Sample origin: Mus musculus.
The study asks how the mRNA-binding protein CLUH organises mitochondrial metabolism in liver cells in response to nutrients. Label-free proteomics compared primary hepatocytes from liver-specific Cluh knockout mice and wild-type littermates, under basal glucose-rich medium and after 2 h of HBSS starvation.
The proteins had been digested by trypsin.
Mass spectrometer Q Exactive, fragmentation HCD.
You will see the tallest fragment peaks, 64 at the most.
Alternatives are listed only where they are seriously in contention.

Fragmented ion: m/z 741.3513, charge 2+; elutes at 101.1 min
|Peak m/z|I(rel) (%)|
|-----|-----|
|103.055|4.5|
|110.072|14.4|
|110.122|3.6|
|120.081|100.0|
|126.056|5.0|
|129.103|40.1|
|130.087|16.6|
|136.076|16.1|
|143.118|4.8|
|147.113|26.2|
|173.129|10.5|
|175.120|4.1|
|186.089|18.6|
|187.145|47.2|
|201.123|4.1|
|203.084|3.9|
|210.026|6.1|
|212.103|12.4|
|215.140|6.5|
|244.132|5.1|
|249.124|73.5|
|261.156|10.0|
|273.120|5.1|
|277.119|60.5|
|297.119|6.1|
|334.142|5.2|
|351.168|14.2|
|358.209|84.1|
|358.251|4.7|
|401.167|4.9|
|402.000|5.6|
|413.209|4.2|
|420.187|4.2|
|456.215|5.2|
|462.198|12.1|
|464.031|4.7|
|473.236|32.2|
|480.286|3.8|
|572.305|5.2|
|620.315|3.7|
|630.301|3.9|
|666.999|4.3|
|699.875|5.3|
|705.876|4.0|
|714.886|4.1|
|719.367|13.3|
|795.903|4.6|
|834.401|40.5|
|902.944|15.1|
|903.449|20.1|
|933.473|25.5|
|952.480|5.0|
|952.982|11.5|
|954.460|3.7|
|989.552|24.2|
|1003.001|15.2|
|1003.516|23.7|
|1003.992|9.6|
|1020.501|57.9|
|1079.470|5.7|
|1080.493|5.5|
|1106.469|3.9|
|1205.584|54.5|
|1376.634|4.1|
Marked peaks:
y1 +K 147.113
y2 +N 261.156
y3 +P 358.209
y4 +D 473.236
y5 +V 572.305
y6 +F 719.367
y7 +D 834.401
y8 +V 933.473
y9 +S 1020.501
y11 +GQ 1205.584
b2 +FE 277.119
b3 +G 334.142
b4 +Q 462.198
y1-H2O 129.103
y1-NH3 130.087
y2-NH3 244.132
a2 249.124
internal GQ 186.089
internal PN 212.103
internal GQS 273.120
immonium F 120.081
Rank 1: FEGQSVDFVDPNK
Est. probability: 99%
Modifications: none
Chemical formula: C66H96N16O23
Error: +3.1 ppm
Cleavages seen: 11 of 12
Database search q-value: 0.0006
From protein: Carbamoyl-phosphate synthase [ammonia], mitochondrial (Cps1, Q8C196)
Position in protein: 185-197
Organism: Mus musculus
Measured neutral mass: 1480.688 Da
Peptide ends: one end was not made by the enzyme
Order not fixed by the main ion series: F1-E2